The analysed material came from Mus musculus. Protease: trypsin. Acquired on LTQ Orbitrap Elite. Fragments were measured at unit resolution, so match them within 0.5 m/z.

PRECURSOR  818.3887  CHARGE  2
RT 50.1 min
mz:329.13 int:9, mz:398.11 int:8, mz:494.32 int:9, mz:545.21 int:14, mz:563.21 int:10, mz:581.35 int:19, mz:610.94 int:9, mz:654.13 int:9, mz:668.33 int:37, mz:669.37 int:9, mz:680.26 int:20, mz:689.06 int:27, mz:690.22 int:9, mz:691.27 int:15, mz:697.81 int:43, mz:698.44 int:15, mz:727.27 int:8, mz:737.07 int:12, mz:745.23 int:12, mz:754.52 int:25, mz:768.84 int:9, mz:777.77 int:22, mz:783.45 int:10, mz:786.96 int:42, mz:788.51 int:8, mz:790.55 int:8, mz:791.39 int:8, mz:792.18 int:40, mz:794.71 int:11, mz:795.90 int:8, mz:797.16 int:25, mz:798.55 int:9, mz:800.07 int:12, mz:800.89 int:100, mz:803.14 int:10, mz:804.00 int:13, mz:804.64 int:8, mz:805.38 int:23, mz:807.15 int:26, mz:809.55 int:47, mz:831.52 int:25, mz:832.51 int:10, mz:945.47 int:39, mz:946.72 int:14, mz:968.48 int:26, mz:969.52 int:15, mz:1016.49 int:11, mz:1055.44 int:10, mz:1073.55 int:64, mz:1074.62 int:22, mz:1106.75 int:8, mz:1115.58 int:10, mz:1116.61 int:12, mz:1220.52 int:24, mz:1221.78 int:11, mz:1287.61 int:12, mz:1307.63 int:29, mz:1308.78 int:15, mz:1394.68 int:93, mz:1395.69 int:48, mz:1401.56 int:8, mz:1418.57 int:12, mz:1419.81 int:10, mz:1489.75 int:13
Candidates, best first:
  (+57.02)-ALSSM(+15.99)GANYSSYLAK (confidence 75%)
Measured neutral mass: 1634.763 Da
Annotated peaks: 494.32 y(4)+; 581.35 y(5)+; 668.33 y(6)+; 831.52 y(7)+; 945.47 y(8)+; 1016.49 y(9)+; 1073.55 y(10)+; 1220.52 y(11)+; 610.94 y(11)++; 1307.63 y(12)+; 1394.68 y(13)+; 697.81 y(13)++; 754.52 y(14)++; 329.13 b(3)+; 563.21 b(5)+; 691.27 b(7)+; 805.38 b(8)+; 968.48 b(9)+; 1055.44 b(10)+; 1418.57 b(13)+; 545.21 b(5)-H2O+; 1287.61 b(12)-H2O+; 1401.56 b(13)-NH3+; 1489.75 b(14)+ or y(14)-H2O+; 809.55 precursor-H2O++; 669.37 y(6)+ 13C; 832.51 y(7)+ 13C; 969.52 b(9)+ 13C; 1074.62 y(10)+ 13C; 1308.78 y(12)+ 13C; 1395.69 y(13)+ 13C